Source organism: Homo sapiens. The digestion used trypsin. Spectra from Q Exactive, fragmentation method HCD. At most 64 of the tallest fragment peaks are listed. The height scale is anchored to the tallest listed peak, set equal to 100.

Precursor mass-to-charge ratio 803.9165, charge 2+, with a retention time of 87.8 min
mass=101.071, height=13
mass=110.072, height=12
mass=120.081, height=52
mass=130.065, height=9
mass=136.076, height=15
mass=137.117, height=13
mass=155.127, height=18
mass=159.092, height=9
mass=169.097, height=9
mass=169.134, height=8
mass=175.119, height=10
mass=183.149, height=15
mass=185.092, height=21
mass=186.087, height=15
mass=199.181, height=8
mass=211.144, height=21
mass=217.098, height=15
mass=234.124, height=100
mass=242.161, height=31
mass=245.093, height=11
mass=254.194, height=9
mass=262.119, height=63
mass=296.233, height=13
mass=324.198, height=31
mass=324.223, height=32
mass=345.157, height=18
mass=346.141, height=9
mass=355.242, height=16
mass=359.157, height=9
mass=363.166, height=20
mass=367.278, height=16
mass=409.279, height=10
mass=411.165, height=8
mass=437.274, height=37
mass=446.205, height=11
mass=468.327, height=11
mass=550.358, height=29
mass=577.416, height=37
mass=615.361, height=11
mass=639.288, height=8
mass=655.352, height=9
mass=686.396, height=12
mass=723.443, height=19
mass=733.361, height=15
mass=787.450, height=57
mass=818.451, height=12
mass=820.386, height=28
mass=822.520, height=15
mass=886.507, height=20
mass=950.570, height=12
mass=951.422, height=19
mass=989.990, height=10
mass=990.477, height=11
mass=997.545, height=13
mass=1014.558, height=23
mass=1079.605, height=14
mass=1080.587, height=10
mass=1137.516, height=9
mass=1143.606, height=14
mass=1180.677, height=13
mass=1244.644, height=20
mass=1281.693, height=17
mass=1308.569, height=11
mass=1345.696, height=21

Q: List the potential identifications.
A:
1. NFTTEQVTAM(ox)LLSK(+8) (prob. 99%)

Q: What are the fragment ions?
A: a2 at 234.124, b2 at 262.119, y7 at 787.450, immonium F at 120.081, y2 at 242.161, b7 at 820.386, y9 at 1014.558, y12 at 1345.696, y8 at 886.507, y11 at 1244.644, b3 at 363.166, y7-64 at 723.443, y1 at 155.127, b3-18 at 345.157, y3 at 355.242, y8-64 at 822.520, y10 at 1143.606, immonium Q at 101.071, y1-18 at 137.117, y9-17 at 997.545, y9-64 at 950.570, y6 at 686.396, y5 at 615.361, b4-18 at 446.205, y4 at 468.327, b2-17 at 245.093, b3-17 at 346.141, internal TEQ at 359.157

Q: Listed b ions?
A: b2, b3 and b7.